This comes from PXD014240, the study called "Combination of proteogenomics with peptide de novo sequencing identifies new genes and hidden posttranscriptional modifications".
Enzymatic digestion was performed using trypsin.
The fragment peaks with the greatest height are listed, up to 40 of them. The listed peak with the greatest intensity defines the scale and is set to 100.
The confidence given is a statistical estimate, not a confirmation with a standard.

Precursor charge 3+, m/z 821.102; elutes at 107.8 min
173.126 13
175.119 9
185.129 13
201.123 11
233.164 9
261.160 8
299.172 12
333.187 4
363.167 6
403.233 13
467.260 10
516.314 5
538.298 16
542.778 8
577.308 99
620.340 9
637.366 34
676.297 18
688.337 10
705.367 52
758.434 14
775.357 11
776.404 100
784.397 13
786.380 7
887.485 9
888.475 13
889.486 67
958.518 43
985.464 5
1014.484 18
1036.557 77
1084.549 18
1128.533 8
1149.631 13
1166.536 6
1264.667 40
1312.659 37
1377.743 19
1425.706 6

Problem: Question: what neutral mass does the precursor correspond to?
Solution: A neutral mass of 2460.284 Da follows from (m/z − 1.00728) × 3.

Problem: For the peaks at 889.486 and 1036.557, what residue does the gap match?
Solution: The observed gap, 147.071, agrees with the residue mass of phenylalanine (F), 147.068.

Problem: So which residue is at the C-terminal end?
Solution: Arginine, i.e. R.

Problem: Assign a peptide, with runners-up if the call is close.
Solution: IANPAAVM[+15.9949]SNVLDIFLAQPFGTR (prob. 0.99)

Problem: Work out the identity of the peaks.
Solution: 776.404 is y(7) | 577.308 is y(5) | 1036.557 is y(9) | 889.486 is y(8) | 705.367 is y(6) | 1264.667 is y(11) | 1312.659 is b(13) | 637.366 is b(7) | 1377.743 is y(12) | 1084.549 is b(11) | 538.298 is b(6) | 185.129 is b(2) | 784.397 is b(8) | 1149.631 is y(10) | 299.172 is b(3) | 467.260 is b(5) | 688.337 is y(6)-17 | 233.164 is internal-IF-28 | 175.119 is y(1) | 620.340 is b(7)-17 | 261.160 is internal-IF | 333.187 is y(3)

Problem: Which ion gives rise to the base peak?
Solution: The identity of the m/z 776.404 peak is y(7): the last 7 residues (AQPFGTR), charge 1+.

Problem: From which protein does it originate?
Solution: PX domain-containing protein (SMACR_01604, A0A8S9A2C1), residues 558 to 580.